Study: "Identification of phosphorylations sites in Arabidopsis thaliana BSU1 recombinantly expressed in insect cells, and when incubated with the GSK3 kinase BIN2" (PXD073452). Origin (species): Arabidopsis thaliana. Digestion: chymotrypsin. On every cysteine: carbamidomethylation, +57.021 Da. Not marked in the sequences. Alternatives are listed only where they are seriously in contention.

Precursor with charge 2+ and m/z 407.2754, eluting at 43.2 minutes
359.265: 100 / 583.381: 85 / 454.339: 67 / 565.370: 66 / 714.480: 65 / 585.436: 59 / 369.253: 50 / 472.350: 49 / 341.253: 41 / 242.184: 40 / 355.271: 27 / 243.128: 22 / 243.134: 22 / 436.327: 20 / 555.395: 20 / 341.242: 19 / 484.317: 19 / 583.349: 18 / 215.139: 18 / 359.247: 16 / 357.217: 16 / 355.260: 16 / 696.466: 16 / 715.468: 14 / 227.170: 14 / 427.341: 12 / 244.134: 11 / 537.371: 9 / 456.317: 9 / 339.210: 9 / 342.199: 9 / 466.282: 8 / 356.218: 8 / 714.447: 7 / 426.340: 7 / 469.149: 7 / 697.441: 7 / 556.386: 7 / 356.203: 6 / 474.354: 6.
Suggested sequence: VEIIKVL (0.99)
Modified residues: none | Chemical formula: C39H72N8O10 | Precursor error: -1.1 ppm | Explained intensity: 68% | Cleavages seen: 5 of 6 | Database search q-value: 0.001 | Precursor neutral mass: 812.536 Da
Peak annotations:
359.265: 100 = y3 / 583.381: 85 = b5 / 454.339: 67 = y4-H2O / 565.370: 66 = b5-H2O / 714.480: 65 = y6 / 585.436: 59 = y5 / 369.253: 50 = ? / 472.350: 49 = y4 / 341.253: 41 = y3-H2O / 242.184: 40 = internal IK / 355.271: 27 = internal IIK / 243.128: 22 = ? / 243.134: 22 = internal EI / 436.327: 20 = ? / 555.395: 20 = ? / 341.242: 19 = ? / 484.317: 19 = internal EIIK / 583.349: 18 = ? / 215.139: 18 = internal EI-CO / 359.247: 16 = ? / 357.217: 16 = ? / 355.260: 16 = ? / 696.466: 16 = y6-H2O / 715.468: 14 = ? / 227.170: 14 = ? / 427.341: 12 = ? / 244.134: 11 = ? / 537.371: 9 = ? / 456.317: 9 = ? / 339.210: 9 = ? / 342.199: 9 = b3 / 466.282: 8 = ? / 356.218: 8 = internal EII / 714.447: 7 = ? / 426.340: 7 = ? / 469.149: 7 = ? / 697.441: 7 = y6-NH3 / 556.386: 7 = ? / 356.203: 6 = ? / 474.354: 6 = ?.